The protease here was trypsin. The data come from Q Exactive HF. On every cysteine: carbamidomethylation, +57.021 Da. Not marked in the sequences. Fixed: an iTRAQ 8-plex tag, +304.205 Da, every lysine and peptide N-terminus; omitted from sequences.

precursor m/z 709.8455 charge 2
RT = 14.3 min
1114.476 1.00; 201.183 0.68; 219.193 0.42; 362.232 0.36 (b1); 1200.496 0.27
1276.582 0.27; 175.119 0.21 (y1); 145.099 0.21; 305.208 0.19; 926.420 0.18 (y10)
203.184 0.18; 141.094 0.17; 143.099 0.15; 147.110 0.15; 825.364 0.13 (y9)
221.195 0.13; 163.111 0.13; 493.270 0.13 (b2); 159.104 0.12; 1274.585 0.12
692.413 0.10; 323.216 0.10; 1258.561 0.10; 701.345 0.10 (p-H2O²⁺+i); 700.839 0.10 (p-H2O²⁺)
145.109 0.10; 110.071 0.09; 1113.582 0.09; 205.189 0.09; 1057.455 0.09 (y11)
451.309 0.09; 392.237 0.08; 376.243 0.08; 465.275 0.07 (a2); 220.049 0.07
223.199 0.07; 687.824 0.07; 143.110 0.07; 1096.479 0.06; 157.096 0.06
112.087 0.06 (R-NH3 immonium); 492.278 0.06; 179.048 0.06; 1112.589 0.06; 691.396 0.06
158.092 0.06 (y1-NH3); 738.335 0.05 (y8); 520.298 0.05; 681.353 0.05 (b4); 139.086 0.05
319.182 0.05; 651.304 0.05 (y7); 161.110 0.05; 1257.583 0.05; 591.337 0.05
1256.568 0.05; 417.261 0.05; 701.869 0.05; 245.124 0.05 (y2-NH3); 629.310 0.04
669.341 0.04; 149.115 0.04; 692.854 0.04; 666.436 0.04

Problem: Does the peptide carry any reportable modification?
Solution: No, nothing to report.

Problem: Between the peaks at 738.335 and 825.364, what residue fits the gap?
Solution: The residue mass of serine (S) is 87.032, which matches the gap of 87.029.

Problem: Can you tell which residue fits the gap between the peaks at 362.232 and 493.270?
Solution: Measured gap 131.038 versus residue mass 131.040: a match to methionine (M).

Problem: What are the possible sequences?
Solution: GMTSSSTSGGSR
Estimated confidence: 99%

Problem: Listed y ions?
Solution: y1, y7, y8, y9, y10 and y11.

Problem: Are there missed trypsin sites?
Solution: There are none.

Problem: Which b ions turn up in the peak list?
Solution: b1, b2 and b4.